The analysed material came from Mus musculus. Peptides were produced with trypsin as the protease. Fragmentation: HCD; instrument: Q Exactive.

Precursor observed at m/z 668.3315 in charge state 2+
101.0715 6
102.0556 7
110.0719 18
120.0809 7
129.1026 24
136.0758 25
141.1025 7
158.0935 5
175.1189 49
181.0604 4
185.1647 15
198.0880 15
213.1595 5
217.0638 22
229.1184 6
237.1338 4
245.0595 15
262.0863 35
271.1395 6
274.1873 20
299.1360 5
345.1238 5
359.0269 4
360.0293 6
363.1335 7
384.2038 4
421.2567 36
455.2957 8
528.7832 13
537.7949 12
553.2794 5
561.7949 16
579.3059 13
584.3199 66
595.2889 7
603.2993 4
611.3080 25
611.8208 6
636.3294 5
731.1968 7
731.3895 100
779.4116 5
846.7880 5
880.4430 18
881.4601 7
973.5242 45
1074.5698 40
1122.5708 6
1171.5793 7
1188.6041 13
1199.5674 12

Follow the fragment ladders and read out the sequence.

Since the precursor at m/z 668.3315 has charge 2+, its neutral mass is 1334.648 Da.

Take water plus a proton (19.018) as the start and read the y series from the C-terminus:
y1 175.1189: +156.1011 = R
y2 274.1873: +99.0684 = V
y3 421.2567: +147.0694 = F
y4 584.3199: +163.0632 = Y
y5 731.3895: +147.0696 = F
y? 973.5242: +242.1347 = a gap (could be E + L/I, or K + N, in either order)
y? 1074.5698: +101.0456 = T
y? 1188.6041: +114.0343 = N
From the final y ion to the whole peptide (MH+): 147.05 = M(+15.99)

The b ladder begins at 1.007 (a proton) and is read from the N-terminus:
b2 262.0863: +261.0790 = a gap (could be C(+57.02) + T, or M(+15.99) + N, in either order)
b3 363.1335: +101.0472 = T

So far the sequence reads M(+15.99)NT[gap 242.1347]FYFVR, with masses in place of the unread parts.

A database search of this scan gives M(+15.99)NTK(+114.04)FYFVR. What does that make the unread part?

K(+114.04) accounts for the 242.1347 gap (calc. 242.138).
Peptide mass: 1334.644 Da (calculated).

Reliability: very strong, 99%
Assigned peaks: 175.1189 [y1], 274.1873 [y2], 421.2567 [y3], 584.3199 [y4], 731.3895 [y5], 973.5242 [y6], 1074.5698 [y7], 537.7949 [y7++], 1188.6041 [y8], 262.0863 [b2], 363.1335 [b3], 158.0935 [y1-NH3], 528.7832 [y7-H2O++], 1171.5793 [y8-NH3], 198.0880 [b2-CH4SO], 245.0595 [b2-NH3], 299.1360 [b3-CH4SO], 345.1238 [b3-H2O], 636.3294 [precursor-CH4SO++], 553.2794 [internal K(+114.04)FY], 120.0809 [immonium F], 136.0758 [immonium Y]